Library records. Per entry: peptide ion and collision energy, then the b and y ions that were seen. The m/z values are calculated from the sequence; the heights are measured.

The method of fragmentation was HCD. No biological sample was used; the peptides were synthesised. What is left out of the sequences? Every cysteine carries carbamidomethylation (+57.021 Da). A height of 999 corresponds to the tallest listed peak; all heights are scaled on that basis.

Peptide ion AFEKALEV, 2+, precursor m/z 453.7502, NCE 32
118.086 999 "y1", 219.113 468 "b2",
247.129 101 "y2", 348.155 139 "b3",
431.250 38 "y4", 476.250 303 "b4",
547.287 443 "b5", 559.345 228 "y5",
660.372 341 "b6", 688.388 582 "y6",
789.414 164 "b7", 835.456 89 "y7"

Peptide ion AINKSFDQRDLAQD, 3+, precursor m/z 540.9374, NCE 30
134.045 879 "y1", 185.128 350 "b2",
262.103 200 "y2", 299.171 140 "b3",
333.140 30 "y3", 427.266 50 "b4",
514.298 70 "b5", 530.780 50 "b9++",
588.294 839 "b10++", 644.836 609 "b11++",
661.367 20 "b6", 661.820 30 "y11++",
680.354 999 "b12++", 717.353 20 "y6",
718.842 180 "y12++", 744.384 270 "b13++",
775.384 40 "y13++", 776.394 170 "b7",
845.411 40 "y7", 960.438 20 "y8",
1175.580 150 "b10", 1194.539 40 "y10",
1359.702 20 "b12"

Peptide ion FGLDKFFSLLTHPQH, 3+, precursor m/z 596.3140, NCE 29
156.077 819 "y1", 205.097 190 "b2",
259.627 150 "y4++", 310.151 230 "y5++",
318.181 100 "b3", 366.693 160 "y6++",
381.188 999 "y3", 423.235 80 "y7++",
433.208 130 "b4", 471.740 60 "b8++",
518.247 150 "y4", 528.282 230 "b9++",
540.285 80 "y9++", 561.303 80 "b5",
613.819 130 "y10++", 619.295 589 "y5",
677.867 200 "y11++", 703.877 120 "b12++",
708.372 190 "b6", 732.379 350 "y6",
735.380 210 "y12++", 791.922 150 "y13++",
816.433 210 "b14++", 820.433 290 "y14++",
932.495 160 "y8", 942.472 260 "b8",
1055.556 330 "b9", 1079.563 70 "y9",
1226.632 100 "y10", 1269.688 130 "b11"

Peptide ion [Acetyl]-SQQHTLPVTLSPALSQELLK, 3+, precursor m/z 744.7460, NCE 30
147.113 120 "y1", 187.144 50 "y3++",
260.197 40 "y2", 373.281 50 "y3",
417.709 150 "b7++", 467.243 60 "b8++",
499.798 569 "y9++", 502.324 40 "y4",
517.767 190 "b9++", 523.226 90 "b4",
543.314 110 "y10++", 617.825 110 "b11++",
624.274 170 "b5", 630.382 30 "y5",
717.414 290 "y6", 737.358 789 "b6",
830.498 240 "y7", 901.535 210 "y8",
933.479 320 "b8", 998.588 999 "y9",
1034.526 240 "b9", 1085.620 290 "y10",
1147.611 60 "b10", 1198.704 60 "y11",
1234.643 120 "b11"

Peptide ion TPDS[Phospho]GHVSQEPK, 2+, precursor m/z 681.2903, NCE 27
147.113 70 "y1", 199.108 110 "b2",
244.166 999 "y2", 314.135 90 "b3",
373.208 60 "y3", 524.727 150 "y9++",
582.240 410 "y10++", 588.299 440 "y5",
608.238 80 "b11++", 630.766 450 "y11++",
675.213 90 "b6", 687.367 190 "y6",
774.282 180 "b7", 824.426 100 "y7",
881.448 120 "y8", 1048.446 90 "y9",
1118.415 460 "b10"

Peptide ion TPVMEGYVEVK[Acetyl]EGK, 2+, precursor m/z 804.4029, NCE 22
147.113 40 "y1", 199.108 190 "b2",
204.134 190 "y2", 298.176 440 "b3",
333.177 190 "y3", 429.217 340 "b4",
503.282 240 "y4", 558.259 609 "b5",
602.351 150 "y5", 615.281 60 "b6",
655.818 40 "y11++", 705.353 180 "y12++",
731.393 350 "y6", 753.879 470 "y13++",
778.344 180 "b7", 830.462 380 "y7",
877.412 160 "b8", 993.525 190 "y8",
1006.455 130 "b9", 1050.547 999 "y9",
1105.523 170 "b10", 1179.589 669 "y10",
1275.629 60 "b11", 1310.630 739 "y11",
1404.672 140 "b12", 1409.698 230 "y12"

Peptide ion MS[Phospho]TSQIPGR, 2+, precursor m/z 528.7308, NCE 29
175.119 70 "y1", 232.140 40 "y2",
285.672 20 "y5++", 299.046 60 "b2",
329.193 999 "y3", 442.277 290 "y4",
570.336 190 "y5", 615.184 10 "b5",
657.368 370 "y6", 758.416 170 "y7",
925.414 70 "y8"

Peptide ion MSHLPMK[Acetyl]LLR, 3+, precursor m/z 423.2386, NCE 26
175.119 210 "y1", 201.147 60 "y3++",
283.641 90 "b5++", 286.200 90 "y4++",
288.203 460 "y2", 351.720 20 "y5++",
356.139 290 "b3", 400.247 220 "y6++",
401.287 999 "y3", 434.214 60 "b7++",
456.789 30 "y7++", 469.223 500 "b4",
525.318 30 "y8++", 566.276 140 "b5",
568.834 210 "y9++", 571.393 709 "y4",
697.316 110 "b6", 702.433 160 "y5",
799.486 420 "y6", 867.422 80 "b7",
912.570 110 "y7", 980.506 10 "b8"